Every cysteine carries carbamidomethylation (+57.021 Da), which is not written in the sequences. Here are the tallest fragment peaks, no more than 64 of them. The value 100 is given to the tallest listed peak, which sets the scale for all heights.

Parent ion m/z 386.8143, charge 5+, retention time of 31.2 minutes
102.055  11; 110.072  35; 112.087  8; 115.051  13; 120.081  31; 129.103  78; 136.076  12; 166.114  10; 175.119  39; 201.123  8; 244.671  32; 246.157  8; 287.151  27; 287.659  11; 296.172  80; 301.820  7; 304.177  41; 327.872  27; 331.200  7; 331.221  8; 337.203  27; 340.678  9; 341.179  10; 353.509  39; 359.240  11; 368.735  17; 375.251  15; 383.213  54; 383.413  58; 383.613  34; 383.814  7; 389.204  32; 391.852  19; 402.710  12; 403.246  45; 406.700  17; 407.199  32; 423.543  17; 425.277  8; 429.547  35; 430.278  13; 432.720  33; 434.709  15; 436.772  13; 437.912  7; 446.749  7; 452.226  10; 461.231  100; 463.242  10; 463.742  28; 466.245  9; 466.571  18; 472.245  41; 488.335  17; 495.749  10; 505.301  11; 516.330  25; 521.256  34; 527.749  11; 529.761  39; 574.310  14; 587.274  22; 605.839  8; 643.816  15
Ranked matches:
- FRVIKLDHGSGEPYRR	secure, 99%
Modifications: none
Error: +0.9 ppm
Cleavages seen: 13 of 15
Protein match: TSC22 domain family protein 2 (TSC22D2, O75157)
Residues: 162-177
Order taken from the database: F1-R2, P13-Y14
Peak assignments:
102.055  11 = E immonium; 110.072  35 = H immonium; 112.087  8 = R-NH3 immonium; 115.051  13 = ?; 120.081  31 = F immonium; 129.103  78 = ?; 136.076  12 = Y immonium; 166.114  10 = y2^2+; 175.119  39 = y1; 201.123  8 = ?; 244.671  32 = ?; 246.157  8 = ?; 287.151  27 = b2-NH3; 287.659  11 = y4-NH3^2+; 296.172  80 = y4^2+; 301.820  7 = ?; 304.177  41 = b2; 327.872  27 = ?; 331.200  7 = ?; 331.221  8 = y2; 337.203  27 = b8^3+; 340.678  9 = ?; 341.179  10 = ?; 353.509  39 = y9^3+; 359.240  11 = ?; 368.735  17 = ?; 375.251  15 = a3; 383.213  54 = parent-H2O^5+; 383.413  58 = parent-NH3^5+; 383.613  34 = parent-NH3^5+ isotope; 383.814  7 = parent-NH3^5+ 2nd isotope; 389.204  32 = y6^2+; 391.852  19 = y10^3+; 402.710  12 = ?; 403.246  45 = b3; 406.700  17 = ?; 407.199  32 = ?; 423.543  17 = ?; 425.277  8 = ?; 429.547  35 = y11^3+; 430.278  13 = ?; 432.720  33 = y7^2+; 434.709  15 = ?; 436.772  13 = b7^2+; 437.912  7 = ?; 446.749  7 = ?; 452.226  10 = y8-H2O^2+; 461.231  100 = y8^2+; 463.242  10 = ?; 463.742  28 = ?; 466.245  9 = ?; 466.571  18 = ?; 472.245  41 = y12^3+; 488.335  17 = a4; 495.749  10 = ?; 505.301  11 = b8^2+; 516.330  25 = b4; 521.256  34 = ?; 527.749  11 = ?; 529.761  39 = y9^2+; 574.310  14 = y4-NH3; 587.274  22 = y10^2+; 605.839  8 = b11^2+; 643.816  15 = y11^2+

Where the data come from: The sample was obtained from Homo sapiens. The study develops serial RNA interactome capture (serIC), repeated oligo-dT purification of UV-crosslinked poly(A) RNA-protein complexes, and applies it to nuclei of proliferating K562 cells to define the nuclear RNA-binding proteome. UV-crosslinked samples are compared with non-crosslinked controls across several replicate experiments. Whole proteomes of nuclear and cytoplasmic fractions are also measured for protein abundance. Recorded for this sample: strain: K562; material: cytoplasmic fraction; extract: total protein; method: nanoLC-MS/MS Q Exactive Plus, data-dependent; fraction: unfractionated. Proteins were subjected to digestion with trypsin. Fragmentation | HCD.